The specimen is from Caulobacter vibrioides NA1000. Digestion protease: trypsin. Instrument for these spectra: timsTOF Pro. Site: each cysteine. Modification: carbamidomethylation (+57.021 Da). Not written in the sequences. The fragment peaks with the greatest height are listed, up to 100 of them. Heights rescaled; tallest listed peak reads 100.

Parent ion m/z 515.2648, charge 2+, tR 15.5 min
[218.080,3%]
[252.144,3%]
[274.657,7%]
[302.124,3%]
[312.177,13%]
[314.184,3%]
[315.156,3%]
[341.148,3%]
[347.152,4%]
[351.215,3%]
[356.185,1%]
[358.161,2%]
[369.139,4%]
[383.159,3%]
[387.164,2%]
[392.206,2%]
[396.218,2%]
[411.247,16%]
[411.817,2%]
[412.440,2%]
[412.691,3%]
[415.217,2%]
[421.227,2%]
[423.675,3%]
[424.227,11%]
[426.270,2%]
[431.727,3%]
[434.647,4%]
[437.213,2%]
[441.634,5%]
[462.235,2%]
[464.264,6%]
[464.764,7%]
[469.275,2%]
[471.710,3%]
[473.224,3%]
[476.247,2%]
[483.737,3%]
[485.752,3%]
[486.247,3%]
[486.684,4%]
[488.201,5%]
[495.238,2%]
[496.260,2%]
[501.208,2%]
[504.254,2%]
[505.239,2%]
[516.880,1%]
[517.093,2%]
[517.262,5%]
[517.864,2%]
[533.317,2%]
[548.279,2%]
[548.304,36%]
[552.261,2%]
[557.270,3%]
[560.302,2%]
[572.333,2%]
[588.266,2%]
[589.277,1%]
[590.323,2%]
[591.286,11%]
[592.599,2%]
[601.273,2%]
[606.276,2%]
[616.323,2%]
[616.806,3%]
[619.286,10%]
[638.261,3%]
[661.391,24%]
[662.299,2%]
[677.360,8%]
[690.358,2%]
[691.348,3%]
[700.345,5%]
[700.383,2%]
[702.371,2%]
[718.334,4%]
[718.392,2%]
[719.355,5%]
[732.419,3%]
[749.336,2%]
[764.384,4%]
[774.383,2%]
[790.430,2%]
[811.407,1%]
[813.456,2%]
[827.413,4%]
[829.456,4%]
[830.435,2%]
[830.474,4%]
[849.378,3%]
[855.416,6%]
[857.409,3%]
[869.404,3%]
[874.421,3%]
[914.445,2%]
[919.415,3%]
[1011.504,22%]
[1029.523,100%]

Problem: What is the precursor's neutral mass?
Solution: 1028.515 Da = 2 × (m/z − 1.00728).

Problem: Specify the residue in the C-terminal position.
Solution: R, arginine.

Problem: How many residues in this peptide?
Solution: 9 residues.

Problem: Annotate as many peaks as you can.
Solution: 1029.523 = p, 548.304 = y4, 661.391 = y5, 411.247 = y3, 312.177 = y2, 591.286 = a6, 424.227 = y7^2, 619.286 = b6, 274.657 = y4^2, 855.416 = b8, 700.345 = b7-18, 829.456 = y7-18, 369.139 = b4, 827.413 = a8, 341.148 = a4, 601.273 = b6-18, 437.213 = int. GELH, 790.430 = y6, 415.217 = y7-18^2, 830.435 = y7-17

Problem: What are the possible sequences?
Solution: (pyro)-QAGELHVHR (confidence 0.99)

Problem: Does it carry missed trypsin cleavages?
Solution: No site was missed.